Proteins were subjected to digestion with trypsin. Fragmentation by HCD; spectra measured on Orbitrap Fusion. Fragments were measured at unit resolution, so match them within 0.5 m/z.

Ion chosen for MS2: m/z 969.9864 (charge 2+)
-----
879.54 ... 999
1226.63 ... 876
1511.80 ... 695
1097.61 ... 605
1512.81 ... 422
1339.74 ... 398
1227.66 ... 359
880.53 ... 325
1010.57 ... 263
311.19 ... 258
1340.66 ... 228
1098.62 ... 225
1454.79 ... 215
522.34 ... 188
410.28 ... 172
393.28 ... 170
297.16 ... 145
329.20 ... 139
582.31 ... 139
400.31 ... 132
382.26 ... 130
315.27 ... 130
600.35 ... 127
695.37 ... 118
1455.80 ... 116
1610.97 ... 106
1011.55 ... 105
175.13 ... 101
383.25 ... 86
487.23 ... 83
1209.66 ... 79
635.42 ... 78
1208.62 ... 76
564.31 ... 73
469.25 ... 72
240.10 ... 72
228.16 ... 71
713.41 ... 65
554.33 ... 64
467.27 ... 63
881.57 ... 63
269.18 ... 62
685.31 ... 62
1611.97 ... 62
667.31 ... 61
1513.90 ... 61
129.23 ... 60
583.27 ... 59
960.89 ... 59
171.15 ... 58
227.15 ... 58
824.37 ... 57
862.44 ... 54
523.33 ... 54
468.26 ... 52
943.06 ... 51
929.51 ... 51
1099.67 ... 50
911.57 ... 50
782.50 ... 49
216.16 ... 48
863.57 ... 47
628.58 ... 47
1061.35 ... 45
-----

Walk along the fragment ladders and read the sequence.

The precursor ion (m/z 969.9864, charge 2+) has a neutral mass of 1937.958 Da.

Beginning at water plus a proton (19.018), read the y ions from the C-terminus:
y1 175.13: +156.11 = R
y3 393.28: +218.15 = a gap that fits A + F, or A + M(+15.99), or C + D, or M + S (order open)
y4 522.34: +129.06 = E
y5 635.42: +113.08 = L/I
y6 782.50: +147.08 = F
y7 879.54: +97.04 = P
y8 1010.57: +131.03 = M
y9 1097.61: +87.04 = S
y10 1226.63: +129.02 = E
y11 1339.74: +113.11 = L/I
y12 1454.79: +115.05 = D
y13 1511.80: +57.01 = G
y14 1610.97: +99.17 = V
From the last y ion to the whole peptide (MH+): 328.00 = a gap, left open

b series, N-terminal end first, starting from the mass of a proton (1.007):
b2 171.15: +170.14 = a gap that fits A + V, or G + L/I (order open)
b3 228.16: +57.01 = G
b4 329.20: +101.04 = T
b ion 600.35: +271.15 = a gap that fits D + R (order open)
b ion 713.41: +113.06 = L/I
b ion 929.51: +216.10 = a gap that fits C + L/I, or D + T, or E + S (order open)

The steps fix [170.14 Da]GTVGDLESMPFLE[218.15 Da]R, where a mass stands for residues that they leave open. I and L are not distinguished.

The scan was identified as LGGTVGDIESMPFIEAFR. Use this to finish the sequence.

- LG: calculated 170.106, observed 170.14
- AF: calculated 218.106, observed 218.15
Peptide mass: 1937.956 Da (calculated).

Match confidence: very strong, 99%
What each peak is: 175.13 is y1, 393.28 is y3, 522.34 is y4, 635.42 is y5, 782.50 is y6, 879.54 is y7, 1010.57 is y8, 1097.61 is y9, 1226.63 is y10, 1339.74 is y11, 1454.79 is y12, 1511.80 is y13, 1610.97 is y14, 171.15 is b2, 228.16 is b3, 329.20 is b4, 600.35 is b7, 713.41 is b8, 929.51 is b10, 862.44 is y7-NH3, 1208.62 is y10-H2O, 1209.66 is y10-NH3, 311.19 is b4-H2O, 410.28 is b5-H2O, 467.27 is b6-H2O, 582.31 is b7-H2O, 695.37 is b8-H2O, 824.37 is b9-H2O, 911.57 is b10-H2O, 400.31 is a5, 685.31 is a8, 523.33 is y4+i, 583.27 is b7-H2O+i, 880.53 is y7+i, 1011.55 is y8+i, 1098.62 is y9+i, 1227.66 is y10+i, 1340.66 is y11+i, 1455.80 is y12+i, 1512.81 is y13+i, 1611.97 is y14+i